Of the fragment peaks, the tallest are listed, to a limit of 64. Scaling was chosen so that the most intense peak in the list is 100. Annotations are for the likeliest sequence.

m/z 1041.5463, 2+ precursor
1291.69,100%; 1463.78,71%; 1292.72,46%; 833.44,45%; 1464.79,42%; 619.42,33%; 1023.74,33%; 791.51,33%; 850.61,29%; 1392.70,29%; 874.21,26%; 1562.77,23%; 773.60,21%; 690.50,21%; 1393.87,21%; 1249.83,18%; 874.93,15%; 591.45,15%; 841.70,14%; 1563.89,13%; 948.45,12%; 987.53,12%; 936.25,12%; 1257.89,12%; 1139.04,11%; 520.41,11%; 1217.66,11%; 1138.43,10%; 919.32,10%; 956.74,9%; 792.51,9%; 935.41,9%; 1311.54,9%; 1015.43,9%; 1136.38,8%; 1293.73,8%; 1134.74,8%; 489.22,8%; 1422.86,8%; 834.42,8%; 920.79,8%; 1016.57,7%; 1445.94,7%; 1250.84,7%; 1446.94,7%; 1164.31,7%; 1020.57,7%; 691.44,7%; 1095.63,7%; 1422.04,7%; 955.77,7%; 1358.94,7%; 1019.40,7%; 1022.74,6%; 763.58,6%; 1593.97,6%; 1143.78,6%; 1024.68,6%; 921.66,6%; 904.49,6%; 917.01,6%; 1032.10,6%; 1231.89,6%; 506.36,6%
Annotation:
y4	489.22
y8	833.44
y9	948.45
y10	1095.63
y12	1291.69
y13	1392.70
y14	1463.78
y15	1562.77
y16++	850.61
y18++	935.41
b5	520.41
b6	619.42
b7	690.50
b8	791.51
b10	987.53
b11	1134.74
b12	1249.83
b16	1593.97
a6	591.45
a8	763.58
b7 isotope	691.44
b8 isotope	792.51
y8 isotope	834.42
b12 isotope	1250.84
y12 isotope	1292.72
y13 isotope	1393.87
y15 isotope	1563.89
Best candidate: VLGLHVATPVFDGASENEVK
Probability: 99%
Lower-ranked matches: n/a
Chemical formula: C93H148N24O30 | Calculated monoisotopic mass: 2081.0793 Da | Precursor mass error: -0.6 ppm | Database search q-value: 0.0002 | Order taken from the database: V1-L2, G3-L4, P9-V10, G13-E16, N17-K20

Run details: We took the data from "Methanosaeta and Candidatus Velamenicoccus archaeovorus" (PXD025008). Sample conditions: run type: fraction series; organism: Methanosaeta and Candidatus Velamenicoccus archaeovorus (enrichment culture); material: cells; medium: methanogenic medium with limonene as carbon source; extract: 10 000 S pellet (10kS cells); fraction: gel slice 02. Digestion was done with trypsin. Precursors were fragmented using CID; instrument: LTQ Orbitrap Velos. Fragment masses are of low resolution, good to about 0.5 m/z.